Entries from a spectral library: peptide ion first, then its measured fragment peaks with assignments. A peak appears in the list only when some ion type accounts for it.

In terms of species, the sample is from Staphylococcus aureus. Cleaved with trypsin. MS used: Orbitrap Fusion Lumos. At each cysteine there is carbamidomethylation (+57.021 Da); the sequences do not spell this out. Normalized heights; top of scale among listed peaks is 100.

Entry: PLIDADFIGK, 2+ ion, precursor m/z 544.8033
120.081 3 imm(F)
129.102 5 y1-18
130.086 2 y1-17
147.113 5 y1
183.149 69 a2
186.123 3 y2-18
204.135 21 y2
211.145 50 b2
229.119 2 internal ID
302.100 5 internal DAD
317.220 13 y3
324.228 2 b3
334.143 3 internal ADF
415.183 3 internal IDAD
439.258 5 b4
447.230 4 internal ADFI
449.170 16 internal DADF
464.290 15 y4
579.318 8 y5
625.327 8 b6
650.359 24 y6
765.386 47 y7
772.398 6 b7
878.472 100 y8
991.561 52 y9
Posterior probability: 99%